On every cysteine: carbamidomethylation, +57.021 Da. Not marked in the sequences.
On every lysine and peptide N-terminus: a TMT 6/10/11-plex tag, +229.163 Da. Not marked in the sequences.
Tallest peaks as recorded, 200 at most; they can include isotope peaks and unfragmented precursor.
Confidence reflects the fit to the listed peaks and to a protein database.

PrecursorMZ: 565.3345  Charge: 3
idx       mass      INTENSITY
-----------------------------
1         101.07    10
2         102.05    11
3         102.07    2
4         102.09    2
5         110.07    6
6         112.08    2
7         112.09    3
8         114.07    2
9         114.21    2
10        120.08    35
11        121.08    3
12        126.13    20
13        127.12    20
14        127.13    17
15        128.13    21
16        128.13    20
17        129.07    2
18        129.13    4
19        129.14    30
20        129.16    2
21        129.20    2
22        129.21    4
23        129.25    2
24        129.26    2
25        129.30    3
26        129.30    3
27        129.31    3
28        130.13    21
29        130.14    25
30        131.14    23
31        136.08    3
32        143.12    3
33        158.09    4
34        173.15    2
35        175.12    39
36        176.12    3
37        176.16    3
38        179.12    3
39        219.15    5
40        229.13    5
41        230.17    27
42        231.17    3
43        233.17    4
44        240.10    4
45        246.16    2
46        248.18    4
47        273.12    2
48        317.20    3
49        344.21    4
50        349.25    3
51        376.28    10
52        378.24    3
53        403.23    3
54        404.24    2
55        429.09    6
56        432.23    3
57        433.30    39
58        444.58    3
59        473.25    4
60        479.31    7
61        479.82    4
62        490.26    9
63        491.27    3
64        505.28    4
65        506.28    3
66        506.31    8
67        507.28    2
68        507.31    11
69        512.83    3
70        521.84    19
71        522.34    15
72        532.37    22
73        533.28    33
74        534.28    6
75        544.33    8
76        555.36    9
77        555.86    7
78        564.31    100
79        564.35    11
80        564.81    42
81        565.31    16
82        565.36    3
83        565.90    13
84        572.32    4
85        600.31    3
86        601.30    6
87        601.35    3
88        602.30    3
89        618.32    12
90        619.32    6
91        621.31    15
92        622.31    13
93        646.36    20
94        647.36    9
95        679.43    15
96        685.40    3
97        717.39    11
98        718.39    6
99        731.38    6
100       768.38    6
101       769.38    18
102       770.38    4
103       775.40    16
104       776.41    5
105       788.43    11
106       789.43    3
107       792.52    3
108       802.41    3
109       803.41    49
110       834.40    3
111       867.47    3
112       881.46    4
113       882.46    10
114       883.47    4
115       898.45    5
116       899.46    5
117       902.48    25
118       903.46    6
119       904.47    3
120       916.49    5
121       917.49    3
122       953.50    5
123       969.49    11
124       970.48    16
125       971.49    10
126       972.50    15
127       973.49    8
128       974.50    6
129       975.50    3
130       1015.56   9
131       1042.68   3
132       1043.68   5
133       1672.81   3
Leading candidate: NSLGSDVLFVGK
Certainty: 0.99
Alternatives: none
Monoisotopic mass: 1692.9816 Da
Mass error: +0.0 ppm
Bond coverage: 9 of 11
Observed mass: 1692.982 Da
Labelled peaks: 120.08: immonium F, 121.08: immonium F isotope, 126.13: reporter, 127.12: reporter, 127.13: reporter, 128.13: reporter, 128.13: reporter, 129.13: reporter, 129.14: reporter, 130.13: reporter, 130.14: reporter, 131.14: reporter, 230.17: cleaved tag, 231.17: cleaved tag isotope, 344.21: b1, 376.28: y1, 433.30: y2, 532.37: y3, 544.33: b3, 601.35: b4, 679.43: y4, 792.52: y5, 803.41: b6, 902.48: b7, 1015.56: b8

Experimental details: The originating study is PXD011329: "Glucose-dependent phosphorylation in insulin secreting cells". The sample was taken from Rattus norvegicus. The study asks how glucose stimulation changes protein phosphorylation and kinase activity over time in insulin-secreting rat beta-cells. INS-1E cells were exposed to high glucose (16.7 mM) or kept at low glucose (2.5 mM) for 5, 30 and 60 min. Samples were TMT10plex-multiplexed, so each run holds several conditions, and both phospho-enriched and non-enriched fractions were analysed. RIPA lysis, TCEP reduction, iodoacetamide alkylation, methanol/chloroform precipitation, trypsin/LysC digestion, TMT10plex labelling and pooling, TiO2 phosphopeptide enrichment; nano RP-LC MS/MS on an LTQ Orbitrap Elite with C18 PepMap columns. The sample: strain: INS-1E; material: cell lysate; medium: Krebs-Ringer bicarbonate HEPES buffer; multiplexed conditions: high glucose 16.7 mM and low glucose 2.5 mM at 5, 30 and 60 min. Digestion was done with trypsin. Note that the instrument was LTQ Orbitrap Elite.